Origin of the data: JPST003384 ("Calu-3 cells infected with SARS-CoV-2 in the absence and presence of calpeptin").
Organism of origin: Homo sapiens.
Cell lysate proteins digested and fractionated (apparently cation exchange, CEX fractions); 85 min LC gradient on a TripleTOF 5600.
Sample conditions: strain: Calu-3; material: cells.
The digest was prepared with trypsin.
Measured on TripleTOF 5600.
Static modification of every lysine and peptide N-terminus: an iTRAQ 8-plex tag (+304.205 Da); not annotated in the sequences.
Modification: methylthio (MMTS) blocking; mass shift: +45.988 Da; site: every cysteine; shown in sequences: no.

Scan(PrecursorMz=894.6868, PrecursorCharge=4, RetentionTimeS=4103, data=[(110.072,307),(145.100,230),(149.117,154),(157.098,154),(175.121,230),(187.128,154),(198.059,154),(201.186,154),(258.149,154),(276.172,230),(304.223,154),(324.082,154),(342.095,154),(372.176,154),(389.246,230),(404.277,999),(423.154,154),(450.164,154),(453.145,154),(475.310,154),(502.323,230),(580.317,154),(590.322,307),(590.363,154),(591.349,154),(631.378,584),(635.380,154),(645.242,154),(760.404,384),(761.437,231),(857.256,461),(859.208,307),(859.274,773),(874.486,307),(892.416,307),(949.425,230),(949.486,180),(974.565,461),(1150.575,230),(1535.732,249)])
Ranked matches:
- VADEDDVDNEEAALLHEEATMTIEELLTR [0.90]
Precursor mass error: +1.2 ppm
Explained intensity: 44%
Cleavages seen: 11 of 28
Taxon: Homo sapiens
Precursor neutral mass: 3574.718 Da
Peak assignments: 404.28 is b1 | 631.38 is y5 | 974.57 is y8 | 760.40 is y6 | 110.07 is immonium H | 1535.73 is y13 | 175.12 is y1 | 276.17 is y2 | 389.25 is y3 | 502.32 is y4 | 949.43 is b6 | 258.15 is y2-H2O | 372.18 is int. IEE | 475.31 is b2